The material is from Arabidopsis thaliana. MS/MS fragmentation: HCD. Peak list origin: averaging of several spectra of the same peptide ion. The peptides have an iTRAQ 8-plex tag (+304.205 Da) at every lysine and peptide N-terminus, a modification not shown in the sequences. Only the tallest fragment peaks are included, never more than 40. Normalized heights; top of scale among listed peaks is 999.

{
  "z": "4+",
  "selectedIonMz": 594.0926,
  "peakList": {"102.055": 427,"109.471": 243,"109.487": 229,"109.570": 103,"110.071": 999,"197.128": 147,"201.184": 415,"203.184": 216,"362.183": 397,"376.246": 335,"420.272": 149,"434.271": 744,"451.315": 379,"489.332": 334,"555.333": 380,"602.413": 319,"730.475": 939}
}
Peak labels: 451.315 is y1 +K, 376.246 is b1 +A, 489.332 is b2 +L, 602.413 is b3 +L, 730.475 is b4 +Q, 434.271 is b5^2 +H, 555.333 is b7^2 +LE, 102.055 is immonium E, 110.071 is immonium H
Peptide matches:
#1 ALLQHLEAELEELEK (firm, 99%)
Mods: only the fixed ones; Matched intensity: 72%; Protein match: Organellar oligopeptidase A, chloroplastic/mitochondrial (OOP, Q94AM1); Location: 123-137